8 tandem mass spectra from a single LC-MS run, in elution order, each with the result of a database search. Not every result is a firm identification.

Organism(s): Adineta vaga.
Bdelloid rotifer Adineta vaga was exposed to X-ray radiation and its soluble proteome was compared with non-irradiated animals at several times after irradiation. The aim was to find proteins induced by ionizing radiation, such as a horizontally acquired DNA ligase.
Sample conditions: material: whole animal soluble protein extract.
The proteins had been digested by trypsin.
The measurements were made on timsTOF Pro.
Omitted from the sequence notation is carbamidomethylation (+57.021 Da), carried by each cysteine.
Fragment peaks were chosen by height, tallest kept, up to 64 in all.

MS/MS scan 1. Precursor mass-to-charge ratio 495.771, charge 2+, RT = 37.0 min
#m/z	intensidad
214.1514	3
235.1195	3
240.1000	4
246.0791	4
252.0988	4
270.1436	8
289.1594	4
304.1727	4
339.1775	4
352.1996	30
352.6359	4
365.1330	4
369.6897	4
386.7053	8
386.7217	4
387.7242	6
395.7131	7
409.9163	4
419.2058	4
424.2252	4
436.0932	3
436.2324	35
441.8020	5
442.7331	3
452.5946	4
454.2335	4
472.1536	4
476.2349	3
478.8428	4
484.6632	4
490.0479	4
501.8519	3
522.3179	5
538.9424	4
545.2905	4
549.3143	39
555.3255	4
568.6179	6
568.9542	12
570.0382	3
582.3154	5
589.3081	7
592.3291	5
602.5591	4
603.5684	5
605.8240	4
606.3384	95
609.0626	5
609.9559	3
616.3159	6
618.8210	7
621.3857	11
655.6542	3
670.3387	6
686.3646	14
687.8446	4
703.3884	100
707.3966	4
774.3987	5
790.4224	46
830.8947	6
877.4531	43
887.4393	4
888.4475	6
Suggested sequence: ISSPGFLNR - very high, 98%
Formula: C44H71N13O13
Bond coverage: 7 of 8
Residues whose order the peaks leave open: N8-R9
Fragment matches: 289.1594 y2, 549.3143 y4, 606.3384 y5, 703.3884 y6, 352.1996 y6++, 790.4224 y7, 395.7131 y7++, 877.4531 y8, 589.3081 b6, 686.3646 y6-NH3, 386.7053 y7-H2O++, 270.1436 b3-H2O, 424.2252 b5-H2O

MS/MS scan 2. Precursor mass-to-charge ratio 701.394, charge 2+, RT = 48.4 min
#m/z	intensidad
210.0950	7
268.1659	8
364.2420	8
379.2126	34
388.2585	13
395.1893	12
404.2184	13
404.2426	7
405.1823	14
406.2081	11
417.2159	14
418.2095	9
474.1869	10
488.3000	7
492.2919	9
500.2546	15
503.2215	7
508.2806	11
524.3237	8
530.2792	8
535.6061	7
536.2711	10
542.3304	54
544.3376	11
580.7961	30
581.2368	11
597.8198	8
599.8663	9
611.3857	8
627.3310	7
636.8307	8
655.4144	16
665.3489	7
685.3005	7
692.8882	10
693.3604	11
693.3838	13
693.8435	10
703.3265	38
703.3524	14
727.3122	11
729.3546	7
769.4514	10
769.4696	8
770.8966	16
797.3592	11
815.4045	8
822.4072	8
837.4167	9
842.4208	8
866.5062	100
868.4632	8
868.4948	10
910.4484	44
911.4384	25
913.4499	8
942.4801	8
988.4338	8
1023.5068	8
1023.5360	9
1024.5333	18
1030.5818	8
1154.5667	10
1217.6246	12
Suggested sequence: IATSYPNLPGQLK - high, 90%
Formula: C64H104N16O19
Bond coverage: 5 of 12
Residues whose order the peaks leave open: I1-Y5, P9-G10, Q11-K13
Fragment matches: 388.2585 y3, 542.3304 y5, 655.4144 y6, 769.4514 y7, 866.5062 y8, 536.2711 b5, 268.1659 b3-H2O, 729.3546 b7-H2O, 508.2806 a5, 692.8882 parent-NH3++, 693.3838 parent-NH3++ M+1

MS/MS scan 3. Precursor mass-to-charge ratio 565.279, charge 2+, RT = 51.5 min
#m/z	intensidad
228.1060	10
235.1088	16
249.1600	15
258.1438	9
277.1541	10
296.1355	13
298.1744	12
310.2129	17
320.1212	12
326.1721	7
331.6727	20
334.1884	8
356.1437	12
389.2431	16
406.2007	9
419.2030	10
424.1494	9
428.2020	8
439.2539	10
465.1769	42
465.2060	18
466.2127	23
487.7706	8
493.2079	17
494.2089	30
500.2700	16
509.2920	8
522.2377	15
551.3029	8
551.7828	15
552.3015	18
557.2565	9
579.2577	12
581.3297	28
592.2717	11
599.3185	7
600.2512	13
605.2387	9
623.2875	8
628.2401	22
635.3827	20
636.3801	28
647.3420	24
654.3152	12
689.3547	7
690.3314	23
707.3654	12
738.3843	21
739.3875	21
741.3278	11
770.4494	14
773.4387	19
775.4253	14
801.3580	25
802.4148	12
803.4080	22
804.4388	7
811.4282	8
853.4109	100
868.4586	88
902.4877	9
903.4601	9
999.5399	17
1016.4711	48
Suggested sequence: IYDWYIEK - high, 90%
Formula: C56H76N10O15
Bond coverage: 5 of 7
Residues whose order the peaks leave open: I6-K8
Fragment matches: 389.2431 y3, 552.3015 y4, 738.3843 y5, 853.4109 y6, 1016.4711 y7, 277.1541 b2, 741.3278 b5, 258.1438 y2-H2O, 249.1600 a2, 406.2007 internal-YIE, 465.1769 internal-YDW, 628.2401 internal-YDWY

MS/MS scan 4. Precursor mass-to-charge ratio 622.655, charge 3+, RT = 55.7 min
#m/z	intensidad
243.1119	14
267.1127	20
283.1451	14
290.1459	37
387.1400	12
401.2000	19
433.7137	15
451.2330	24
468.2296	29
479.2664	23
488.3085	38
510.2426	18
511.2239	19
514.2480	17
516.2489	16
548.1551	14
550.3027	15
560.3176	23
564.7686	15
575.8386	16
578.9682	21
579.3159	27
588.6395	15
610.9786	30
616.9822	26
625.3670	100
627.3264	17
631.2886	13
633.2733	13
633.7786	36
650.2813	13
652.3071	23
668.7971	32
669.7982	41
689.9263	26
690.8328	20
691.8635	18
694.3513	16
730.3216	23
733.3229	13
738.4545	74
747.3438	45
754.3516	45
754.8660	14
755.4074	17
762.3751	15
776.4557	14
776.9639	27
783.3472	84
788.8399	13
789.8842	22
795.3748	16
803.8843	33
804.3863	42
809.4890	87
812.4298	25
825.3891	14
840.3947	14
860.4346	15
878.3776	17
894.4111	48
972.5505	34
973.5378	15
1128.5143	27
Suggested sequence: unassigned

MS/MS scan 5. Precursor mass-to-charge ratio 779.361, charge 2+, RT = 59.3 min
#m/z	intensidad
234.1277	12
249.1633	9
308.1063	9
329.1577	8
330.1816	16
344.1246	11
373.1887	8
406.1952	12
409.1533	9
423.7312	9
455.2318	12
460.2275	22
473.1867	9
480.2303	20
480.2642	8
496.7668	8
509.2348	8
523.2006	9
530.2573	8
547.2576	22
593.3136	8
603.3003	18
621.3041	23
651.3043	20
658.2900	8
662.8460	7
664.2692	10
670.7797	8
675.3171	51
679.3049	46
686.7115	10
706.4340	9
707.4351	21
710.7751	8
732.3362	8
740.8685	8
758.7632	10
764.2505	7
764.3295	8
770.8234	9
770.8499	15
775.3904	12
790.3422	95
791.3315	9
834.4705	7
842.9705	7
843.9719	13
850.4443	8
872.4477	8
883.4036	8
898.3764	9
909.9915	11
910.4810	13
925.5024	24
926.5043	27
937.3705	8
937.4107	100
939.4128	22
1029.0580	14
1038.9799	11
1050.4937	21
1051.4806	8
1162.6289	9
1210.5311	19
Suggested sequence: no reliable match

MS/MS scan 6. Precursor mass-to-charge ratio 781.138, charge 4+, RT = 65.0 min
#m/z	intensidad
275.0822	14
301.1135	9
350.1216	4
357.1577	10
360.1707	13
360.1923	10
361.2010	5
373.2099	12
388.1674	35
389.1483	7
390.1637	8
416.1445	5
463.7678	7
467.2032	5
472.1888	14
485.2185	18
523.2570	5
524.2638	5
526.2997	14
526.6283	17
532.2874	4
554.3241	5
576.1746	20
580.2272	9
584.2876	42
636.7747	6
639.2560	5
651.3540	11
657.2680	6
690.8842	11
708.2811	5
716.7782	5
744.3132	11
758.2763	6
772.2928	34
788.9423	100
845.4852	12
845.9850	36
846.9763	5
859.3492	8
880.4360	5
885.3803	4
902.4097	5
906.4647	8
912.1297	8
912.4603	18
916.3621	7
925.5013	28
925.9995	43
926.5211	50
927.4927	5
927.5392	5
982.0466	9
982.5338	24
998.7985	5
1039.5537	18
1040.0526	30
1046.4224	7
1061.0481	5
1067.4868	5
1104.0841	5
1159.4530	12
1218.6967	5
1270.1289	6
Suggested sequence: no confident match

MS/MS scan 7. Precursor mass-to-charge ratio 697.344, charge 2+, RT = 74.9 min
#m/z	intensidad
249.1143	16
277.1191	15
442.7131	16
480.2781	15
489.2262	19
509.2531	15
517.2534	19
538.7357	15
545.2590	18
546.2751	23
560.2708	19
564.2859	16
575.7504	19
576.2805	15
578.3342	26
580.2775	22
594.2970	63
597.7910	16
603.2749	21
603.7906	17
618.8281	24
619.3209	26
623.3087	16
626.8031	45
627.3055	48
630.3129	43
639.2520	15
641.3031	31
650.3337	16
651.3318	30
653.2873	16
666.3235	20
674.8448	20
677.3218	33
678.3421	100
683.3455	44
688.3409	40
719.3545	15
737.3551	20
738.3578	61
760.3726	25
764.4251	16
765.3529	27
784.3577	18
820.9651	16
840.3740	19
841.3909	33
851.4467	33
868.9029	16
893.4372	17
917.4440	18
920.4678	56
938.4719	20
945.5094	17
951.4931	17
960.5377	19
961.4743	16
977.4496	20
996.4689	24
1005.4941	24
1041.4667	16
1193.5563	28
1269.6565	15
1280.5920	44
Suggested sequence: unidentified

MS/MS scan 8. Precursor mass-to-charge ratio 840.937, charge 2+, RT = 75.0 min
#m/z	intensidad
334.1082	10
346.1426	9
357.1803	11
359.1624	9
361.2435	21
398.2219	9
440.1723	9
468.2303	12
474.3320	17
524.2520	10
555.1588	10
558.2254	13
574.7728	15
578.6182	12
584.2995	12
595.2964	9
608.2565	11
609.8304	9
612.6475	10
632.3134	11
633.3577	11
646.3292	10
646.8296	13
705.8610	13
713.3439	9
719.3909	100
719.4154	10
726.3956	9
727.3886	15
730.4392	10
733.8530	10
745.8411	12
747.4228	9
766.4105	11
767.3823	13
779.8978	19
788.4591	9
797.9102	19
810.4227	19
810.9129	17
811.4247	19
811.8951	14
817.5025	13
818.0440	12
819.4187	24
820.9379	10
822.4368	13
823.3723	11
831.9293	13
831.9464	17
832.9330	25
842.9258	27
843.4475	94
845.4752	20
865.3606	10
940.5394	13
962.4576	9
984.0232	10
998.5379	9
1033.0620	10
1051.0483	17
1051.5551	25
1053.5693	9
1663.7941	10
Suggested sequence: unknown